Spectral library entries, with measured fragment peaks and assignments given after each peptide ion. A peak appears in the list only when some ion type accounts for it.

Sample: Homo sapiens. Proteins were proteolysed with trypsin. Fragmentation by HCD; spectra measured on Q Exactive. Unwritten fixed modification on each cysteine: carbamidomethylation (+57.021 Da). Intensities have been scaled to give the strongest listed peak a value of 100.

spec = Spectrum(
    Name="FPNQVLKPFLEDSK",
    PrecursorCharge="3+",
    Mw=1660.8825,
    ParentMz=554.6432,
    peak_list=[(120.082,100,"imm(F)"),(129.104,80,"y1-H2O"),(130.087,15,"y1-NH3"),(147.114,19,"y1"),(212.105,13,"internal-PN"),(217.136,21,"a2"),(234.148,55,"y2"),(245.081,5,"internal-ED"),(245.131,18,"b2"),(340.163,21,"internal-PNQ"),(342.180,10,"internal-NQV"),(349.180,6,"y3"),(359.172,6,"b3"),(418.217,14,"y7 2+"),(439.235,13,"internal-PNQV"),(478.217,5,"y4"),(482.254,5,"y8 2+"),(487.240,11,"b4"),(505.616,14,"y13 3+"),(505.954,15,"y13 3+ isotope"),(586.306,10,"b5"),(588.330,5,"y10 2+"),(591.306,12,"y5"),(602.283,11,"internal-PFLED"),(699.399,6,"b6"),(709.395,17,"y12 2+"),(714.885,5,"b12 2+"),(715.389,6,"b12 2+ isotope"),(738.379,11,"y6"),(757.927,15,"y13 2+"),(758.417,8,"b13 2+"),(835.432,44,"y7"),(963.513,5,"y8"),(1076.606,6,"y9"),(1184.691,5,"b10")]
)
Est. probability: 99%

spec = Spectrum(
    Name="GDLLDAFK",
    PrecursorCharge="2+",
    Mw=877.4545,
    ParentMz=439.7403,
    peak_list=[(84.082,10,"imm(K-NH3)"),(86.097,100,"imm(L/I)"),(88.040,5,"imm(D)"),(120.082,44,"imm(F)"),(129.104,13,"y1-H2O"),(130.087,5,"y1-NH3"),(145.063,5,"a2"),(147.115,20,"y1"),(173.058,5,"b2"),(286.144,4,"b3"),(294.182,4,"y2"),(342.207,3,"internal-DLL"),(365.221,2,"y3"),(480.247,11,"y4"),(593.329,15,"y5"),(706.432,4,"y6")]
)
Est. probability: 99%

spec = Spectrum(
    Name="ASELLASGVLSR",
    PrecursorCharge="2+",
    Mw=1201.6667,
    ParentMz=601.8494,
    peak_list=[(84.045,2,"imm(E-H2O)"),(86.097,30,"imm(L/I)"),(102.056,13,"imm(E)"),(131.082,5,"a2"),(141.067,13,"b2-H2O"),(159.078,15,"b2"),(175.120,8,"y1"),(185.130,2,"internal-LA"),(199.073,5,"internal-SE-H2O"),(199.182,4,"internal-LL-CO"),(215.139,4,"internal-EL-CO"),(217.084,5,"internal-SE"),(227.178,4,"internal-LL"),(243.137,8,"internal-EL"),(262.153,6,"y2"),(270.111,36,"b3-H2O"),(288.122,35,"b3"),(312.157,3,"internal-SEL-H2O"),(330.169,9,"internal-SEL"),(373.211,7,"a4"),(375.239,8,"y3"),(383.196,8,"b4-H2O"),(401.209,21,"b4"),(443.256,3,"internal-SELL"),(474.313,3,"y4"),(486.300,5,"a5"),(496.279,5,"b5-H2O"),(514.287,4,"b5"),(531.333,23,"y5"),(585.323,2,"b6"),(618.362,45,"y6"),(689.401,100,"y7"),(802.487,62,"y8"),(915.569,19,"y9")]
)
Est. probability: 99%